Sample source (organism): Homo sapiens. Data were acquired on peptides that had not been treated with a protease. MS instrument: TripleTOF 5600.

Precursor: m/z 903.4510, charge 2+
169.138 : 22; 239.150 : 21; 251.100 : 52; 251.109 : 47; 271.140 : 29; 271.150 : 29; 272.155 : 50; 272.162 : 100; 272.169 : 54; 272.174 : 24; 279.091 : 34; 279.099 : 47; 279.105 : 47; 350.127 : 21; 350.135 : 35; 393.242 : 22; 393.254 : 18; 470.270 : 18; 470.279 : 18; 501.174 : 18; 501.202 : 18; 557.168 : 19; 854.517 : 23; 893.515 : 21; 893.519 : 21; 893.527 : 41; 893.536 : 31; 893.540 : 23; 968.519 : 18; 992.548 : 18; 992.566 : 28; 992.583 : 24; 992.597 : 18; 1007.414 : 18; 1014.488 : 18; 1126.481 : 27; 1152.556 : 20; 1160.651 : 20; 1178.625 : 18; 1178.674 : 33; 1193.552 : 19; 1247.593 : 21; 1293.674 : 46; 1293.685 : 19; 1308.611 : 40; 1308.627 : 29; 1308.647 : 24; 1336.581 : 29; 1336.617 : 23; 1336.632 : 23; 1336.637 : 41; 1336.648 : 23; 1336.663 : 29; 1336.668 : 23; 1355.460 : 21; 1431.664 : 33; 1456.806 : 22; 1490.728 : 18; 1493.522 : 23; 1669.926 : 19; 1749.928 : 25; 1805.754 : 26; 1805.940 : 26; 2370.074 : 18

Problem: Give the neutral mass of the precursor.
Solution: Applying (m/z − 1.00728) × 2 yields 1804.887 Da.

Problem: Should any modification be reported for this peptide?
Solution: No, none.

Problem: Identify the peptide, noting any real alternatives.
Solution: DYAYDWVGRPIPTPVG
Chance of being right: 0.99
Other candidates: none

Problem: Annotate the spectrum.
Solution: a2 = 251.10, y3 = 272.16, b2 = 279.10, b3 = 350.14, y5 = 470.27, y9 = 893.52, y10 = 992.58, b9 = 1126.48, y11-18 = 1160.65, y11 = 1178.67, y12 = 1293.69, b11 = 1336.63

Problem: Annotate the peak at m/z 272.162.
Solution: m/z 272.162 is identified as y3, representing the last 3 residues (PVG), charge 1+.

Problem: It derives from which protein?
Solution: Casein kinase I isoform gamma-1 (CSNK1G1, Q9HCP0), residues 323 to 338.

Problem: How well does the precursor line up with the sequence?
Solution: Compared with the calculated m/z (903.4465), the error amounts to +5.0 ppm.

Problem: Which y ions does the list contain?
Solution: y3, y5, y9, y10, y11 and y12.